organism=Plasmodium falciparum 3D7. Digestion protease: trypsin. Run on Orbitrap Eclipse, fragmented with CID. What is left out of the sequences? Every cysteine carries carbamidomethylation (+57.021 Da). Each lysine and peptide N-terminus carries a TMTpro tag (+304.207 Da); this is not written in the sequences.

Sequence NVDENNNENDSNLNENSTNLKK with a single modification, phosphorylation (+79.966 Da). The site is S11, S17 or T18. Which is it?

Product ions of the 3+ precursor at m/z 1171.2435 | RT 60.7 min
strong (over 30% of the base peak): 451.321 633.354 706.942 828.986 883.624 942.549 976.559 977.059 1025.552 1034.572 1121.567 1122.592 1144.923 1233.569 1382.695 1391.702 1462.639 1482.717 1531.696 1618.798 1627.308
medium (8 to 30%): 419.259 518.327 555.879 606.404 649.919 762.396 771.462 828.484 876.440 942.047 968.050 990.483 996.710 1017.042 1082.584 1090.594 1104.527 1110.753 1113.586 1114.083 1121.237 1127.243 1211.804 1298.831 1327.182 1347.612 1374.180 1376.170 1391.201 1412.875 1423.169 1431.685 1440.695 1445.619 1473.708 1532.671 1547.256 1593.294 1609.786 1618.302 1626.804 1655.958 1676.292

The peptide is NVDENNNENDS[+79.9663]NLNENSTNLKK; the site is S11. S11, not S17, is consistent with y7 2+ at 706.942, y9 2+ at 828.484 and y11 2+ at 942.047. The modification must be on S11, not on T18, to fit y7 2+ at 706.942, y9 2+ at 828.484 and y11 2+ at 942.047.

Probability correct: 99%
Annotated peaks: 419.26 (b1), 451.32 (y1), 518.33 (b2), 555.88 (y4 2+), 606.40 (y5 2+), 633.35 (b3), 649.92 (y6 2+), 706.94 (y7 2+), 762.40 (b4), 771.46 (y8 2+), 828.48 (y9 2+), 828.99 (y9 2+ M+1), 876.44 (b5), 883.62 (y2), 942.05 (y11 2+), 942.55 (y11 2+ M+1), 976.56 (y12-H3PO4 2+), 977.06 (y12-H3PO4 2+ M+1), 990.48 (b6), 996.71 (y3), 1017.04 (y12-NH3 2+), 1025.55 (y12 2+), 1104.53 (b7), 1110.75 (y4), 1211.80 (y5), 1233.57 (b8), 1298.83 (y6), 1347.61 (b9), 1391.20 (y19-H3PO4 2+), 1391.70 (y19-H3PO4 2+ M+1), 1412.88 (y7), 1431.69 (y19-NH3 2+), 1445.62 (b10-NH3), 1462.64 (b10), 1655.96 (y9)